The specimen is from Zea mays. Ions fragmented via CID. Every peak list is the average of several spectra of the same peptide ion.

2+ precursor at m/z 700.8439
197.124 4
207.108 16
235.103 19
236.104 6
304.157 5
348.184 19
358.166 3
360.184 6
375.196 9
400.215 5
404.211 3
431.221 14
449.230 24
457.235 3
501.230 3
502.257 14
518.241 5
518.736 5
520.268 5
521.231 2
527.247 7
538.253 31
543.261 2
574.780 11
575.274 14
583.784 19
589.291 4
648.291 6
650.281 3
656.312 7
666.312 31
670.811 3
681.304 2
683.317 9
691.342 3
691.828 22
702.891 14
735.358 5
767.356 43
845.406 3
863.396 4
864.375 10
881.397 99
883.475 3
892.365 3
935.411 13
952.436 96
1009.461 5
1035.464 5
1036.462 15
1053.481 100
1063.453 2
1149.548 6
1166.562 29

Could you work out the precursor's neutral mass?
1399.673 Da. Working: subtract the proton mass 1.00728 from the m/z, then multiply by 2.

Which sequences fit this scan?
AYLTANTQYAER, probability 99%

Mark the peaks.
- y9, 1053.481
- y7, 881.397
- y8, 952.436
- y6, 767.356
- y4, 538.253
- y5, 666.312
- y10, 1166.562
- b4, 449.230
- precursor-18^2+, 691.828
- b3, 348.184
- b2, 235.103
- y10^2+, 583.784
- a2, 207.108
- y9-17, 1036.462
- y10-17^2+, 575.274
- b5-18, 502.257
- b4-18, 431.221
- y8-17, 935.411
- y10-18^2+, 574.780
- y7-17, 864.375
- y3, 375.196
- y9^2+, 527.247
- y11-18^2+, 656.312
- b2 M+1, 236.104
- y10-17, 1149.548
- y5-18, 648.291
- b5, 520.268
- b7, 735.358
- y9-18, 1035.464
- int. LTAN, 400.215
- y2, 304.157
- y9-17^2+, 518.736
- y9-18^2+, 518.241
- b9-17, 1009.461
- b8-18, 845.406
- y3-17, 358.166
- y4-17, 521.231

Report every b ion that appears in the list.
b2, b3, b4, b5 and b7.